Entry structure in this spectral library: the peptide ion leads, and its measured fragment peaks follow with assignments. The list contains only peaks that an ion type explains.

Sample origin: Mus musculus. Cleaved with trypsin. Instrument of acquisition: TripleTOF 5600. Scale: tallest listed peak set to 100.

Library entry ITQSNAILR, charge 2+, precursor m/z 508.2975
801.466;100 y7 | 673.406;64 y6 | 1015.601;55 precursor | 401.294;29 y3 | 288.206;29 y2 | 175.119;24 y1 | 187.147;21 a2 | 392.225;17 y7-H2O^2+ | 902.520;16 y8 | 586.367;16 y5
202.085;13 SN internal | 230.116;13 TQ internal | 784.431;13 y7-NH3 | 472.330;11 y4 | 271.174;11 y2-NH3 | 215.139;10 b2 | 273.123;10 SNA internal | 885.475;10 y8-NH3 | 197.129;8 b2-H2O
Probability correct: 0.99